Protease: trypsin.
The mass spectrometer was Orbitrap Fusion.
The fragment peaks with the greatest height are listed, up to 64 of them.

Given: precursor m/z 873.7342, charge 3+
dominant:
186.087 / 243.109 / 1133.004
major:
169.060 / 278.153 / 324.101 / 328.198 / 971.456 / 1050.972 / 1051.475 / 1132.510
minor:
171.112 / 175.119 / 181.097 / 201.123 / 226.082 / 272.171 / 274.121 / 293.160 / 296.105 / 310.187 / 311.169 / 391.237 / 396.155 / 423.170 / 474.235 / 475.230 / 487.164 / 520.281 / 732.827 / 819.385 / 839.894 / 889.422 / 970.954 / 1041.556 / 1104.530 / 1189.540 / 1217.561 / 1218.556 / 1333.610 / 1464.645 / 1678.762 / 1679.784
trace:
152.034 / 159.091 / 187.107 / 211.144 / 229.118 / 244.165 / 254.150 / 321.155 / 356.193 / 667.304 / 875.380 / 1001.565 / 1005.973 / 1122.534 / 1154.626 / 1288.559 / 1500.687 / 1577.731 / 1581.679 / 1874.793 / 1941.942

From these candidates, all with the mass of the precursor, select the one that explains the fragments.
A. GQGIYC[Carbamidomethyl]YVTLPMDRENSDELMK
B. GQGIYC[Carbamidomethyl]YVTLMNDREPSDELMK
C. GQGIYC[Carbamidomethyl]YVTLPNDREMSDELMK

Select B (GQGIYC[Carbamidomethyl]YVTLMNDREPSDELMK).

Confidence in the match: very high
Labelled peaks:
169.060: b2-NH3
171.112: internal-GI
186.087: b2
201.123: internal-VT
226.082: b3-NH3
243.109: b3
278.153: y2
296.105: internal-YC[Carbamidomethyl]-CO
324.101: internal-YC[Carbamidomethyl]
328.198: a4
356.193: b4
391.237: y3
423.170: internal-C[Carbamidomethyl]YV
487.164: internal-YC[Carbamidomethyl]Y
520.281: y4
667.304: y11++
732.827: y12++
819.385: y7
839.894: y14++
889.422: y15++
970.954: y16++
971.456: y16++ iso1
1050.972: y17++
1051.475: y17++ iso1
1104.530: y9
1132.510: y18++
1133.004: y18++ iso1
1217.561: y20++
1333.610: y11
1464.645: y12
1577.731: y13
1678.762: y14